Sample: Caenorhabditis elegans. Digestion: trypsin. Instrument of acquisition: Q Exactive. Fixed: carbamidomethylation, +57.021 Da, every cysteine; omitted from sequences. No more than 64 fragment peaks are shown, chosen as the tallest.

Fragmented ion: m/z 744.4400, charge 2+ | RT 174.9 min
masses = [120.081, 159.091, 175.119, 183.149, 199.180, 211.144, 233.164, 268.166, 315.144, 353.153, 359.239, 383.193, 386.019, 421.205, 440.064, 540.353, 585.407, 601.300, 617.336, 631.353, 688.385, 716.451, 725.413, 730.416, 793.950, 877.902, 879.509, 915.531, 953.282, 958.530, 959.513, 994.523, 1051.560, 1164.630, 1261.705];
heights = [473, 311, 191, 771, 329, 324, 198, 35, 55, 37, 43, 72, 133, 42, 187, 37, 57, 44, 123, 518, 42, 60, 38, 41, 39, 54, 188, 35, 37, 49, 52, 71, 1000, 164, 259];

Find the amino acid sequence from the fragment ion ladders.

With a charge of 2+, the precursor at m/z 744.4400 amounts to 1486.865 Da as a neutral molecule.

y series, read from the C-terminus, starting from water plus a proton (19.018):
y1 175.119: +156.101 = R
y3 359.239: +184.120 = possibly A + L/I
y5 585.407: +226.168 = maybe L/I + L/I
y6 716.451: +131.044 = M
y7 879.509: +163.058 = Y
y8 994.523: +115.014 = D
y9 1051.560: +57.037 = G
y10 1164.630: +113.070 = L/I
From the last y ion to the intact peptide (MH+): 323.24 = a stretch of undetermined residues

From these steps alone: [323.24]LGDYM[226.168][184.120]R. L = Leu or Ile.

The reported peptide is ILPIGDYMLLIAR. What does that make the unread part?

- ILP: calculated 323.221, observed 323.24
- LL: calculated 226.168, observed 226.168
- IA: calculated 184.121, observed 184.120
Peptide mass: 1486.858 Da (calculated).

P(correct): 99%
What each peak is:
y9	1051.560
internal LP-CO	183.149
y11^2	631.353
a2	199.180
internal LP	211.144
y11	1261.705
y1	175.119
y7	879.509
y10	1164.630
internal PIGD	383.193
y8	994.523
y6	716.451
y5	585.407
y3	359.239
internal PIG	268.166